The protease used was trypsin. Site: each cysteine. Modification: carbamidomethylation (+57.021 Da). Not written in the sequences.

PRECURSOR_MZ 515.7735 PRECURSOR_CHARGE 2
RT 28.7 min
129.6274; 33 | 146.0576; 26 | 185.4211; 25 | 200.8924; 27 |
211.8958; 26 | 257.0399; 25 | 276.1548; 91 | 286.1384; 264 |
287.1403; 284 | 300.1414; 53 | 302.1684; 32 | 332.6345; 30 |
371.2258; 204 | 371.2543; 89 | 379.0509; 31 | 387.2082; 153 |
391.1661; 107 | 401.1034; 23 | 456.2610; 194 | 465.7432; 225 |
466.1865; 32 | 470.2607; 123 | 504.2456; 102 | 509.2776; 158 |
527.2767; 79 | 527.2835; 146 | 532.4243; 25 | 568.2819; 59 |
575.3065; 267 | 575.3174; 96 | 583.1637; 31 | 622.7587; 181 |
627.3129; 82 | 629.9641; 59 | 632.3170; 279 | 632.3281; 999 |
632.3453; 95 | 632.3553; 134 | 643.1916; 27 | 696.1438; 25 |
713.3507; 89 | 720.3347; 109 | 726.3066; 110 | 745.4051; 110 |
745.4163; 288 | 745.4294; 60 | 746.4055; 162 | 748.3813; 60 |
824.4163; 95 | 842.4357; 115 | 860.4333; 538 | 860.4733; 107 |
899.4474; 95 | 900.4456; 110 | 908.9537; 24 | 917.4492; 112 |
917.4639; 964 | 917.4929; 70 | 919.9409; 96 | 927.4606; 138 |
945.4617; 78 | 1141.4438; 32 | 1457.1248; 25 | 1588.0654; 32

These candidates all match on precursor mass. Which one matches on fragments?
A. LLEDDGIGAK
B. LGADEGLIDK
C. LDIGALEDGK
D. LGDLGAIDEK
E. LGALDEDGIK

Which one? D, LGDLGAIDEK.

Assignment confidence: 99%
Assignments: 632.3281 is y6 | 917.4639 is y9 | 860.4333 is y8 | 575.3065 is y5 | 286.1384 is b3 | 509.2776 is b6-H2O | 527.2835 is b6 | 842.4357 is y8-H2O | 745.4051 is y7 | 900.4456 is y9-NH3 | 899.4474 is y9-H2O | 276.1548 is y2